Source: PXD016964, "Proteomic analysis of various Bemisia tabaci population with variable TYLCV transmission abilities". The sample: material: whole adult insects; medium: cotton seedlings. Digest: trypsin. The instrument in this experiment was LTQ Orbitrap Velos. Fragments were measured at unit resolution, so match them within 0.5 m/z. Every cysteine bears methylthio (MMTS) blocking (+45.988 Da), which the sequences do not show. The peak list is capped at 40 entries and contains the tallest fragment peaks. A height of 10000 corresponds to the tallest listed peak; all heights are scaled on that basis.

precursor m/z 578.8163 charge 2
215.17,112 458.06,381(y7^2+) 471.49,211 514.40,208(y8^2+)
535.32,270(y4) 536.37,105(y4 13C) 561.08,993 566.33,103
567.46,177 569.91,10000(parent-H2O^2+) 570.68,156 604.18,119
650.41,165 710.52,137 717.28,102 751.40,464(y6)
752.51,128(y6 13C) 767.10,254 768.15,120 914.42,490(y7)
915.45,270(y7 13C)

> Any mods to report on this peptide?
No reportable modification.

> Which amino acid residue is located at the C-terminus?
Lysine, written K.

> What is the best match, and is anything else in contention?
1) ELYTDIFKK | 99%

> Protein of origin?
Small ribosomal subunit protein mS23 (BEMITA_LOCUS6846, A0A9P0AB82), residues 165 to 173.

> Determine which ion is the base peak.
The ion parent-H2O^2+ accounts for m/z 569.91: the whole peptide after loss of water.

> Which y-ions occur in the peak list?
y4, y6, y7 and y8.